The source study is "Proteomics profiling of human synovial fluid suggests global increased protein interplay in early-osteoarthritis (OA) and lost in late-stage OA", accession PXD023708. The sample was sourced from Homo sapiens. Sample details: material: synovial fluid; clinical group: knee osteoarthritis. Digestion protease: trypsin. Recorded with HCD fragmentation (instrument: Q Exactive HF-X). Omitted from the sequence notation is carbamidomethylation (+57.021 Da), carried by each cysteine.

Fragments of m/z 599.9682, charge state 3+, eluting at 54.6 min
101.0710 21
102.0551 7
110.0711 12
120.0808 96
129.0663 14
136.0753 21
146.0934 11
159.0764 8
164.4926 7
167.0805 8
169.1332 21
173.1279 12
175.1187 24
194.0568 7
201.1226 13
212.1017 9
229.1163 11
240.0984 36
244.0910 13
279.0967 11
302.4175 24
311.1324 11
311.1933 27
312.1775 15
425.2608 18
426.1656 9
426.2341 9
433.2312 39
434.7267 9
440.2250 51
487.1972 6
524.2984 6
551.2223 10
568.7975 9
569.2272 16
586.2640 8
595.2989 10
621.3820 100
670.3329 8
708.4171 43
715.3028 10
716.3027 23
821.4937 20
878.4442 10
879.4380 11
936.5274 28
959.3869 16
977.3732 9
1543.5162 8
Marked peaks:
- y1, 175.1187
- y2, 312.1775
- y3, 425.2608
- y5, 621.3820
- y5²⁺, 311.1933
- y6, 708.4171
- y7, 821.4937
- y8, 936.5274
- b2-NH3, 240.0984
- b3-NH3, 311.1324
- b4-NH3, 426.1656
- b6-H2O, 569.2272
- b7-H2O, 716.3027
- b9-H2O, 959.3869
- a1, 101.0710
- int. LS-CO, 173.1279
- int. LS, 201.1226
- int. DL, 229.1163
- int. QD, 244.0910
- immonium H, 110.0711
- immonium F, 120.0808
What it could be:
- QQADGSFQDLSPVIHR [90%]
Formula: C77H120N24O26 | Mass error: +1.2 ppm | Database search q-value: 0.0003 | Protein match: Complement C4-B (C4B, P0C0L5) | Residues: 1111-1126 | Precursor neutral mass: 1796.883 Da | Termini: one end was not made by the enzyme | Residues the ladder does not order: Q1-Q8, P12-V13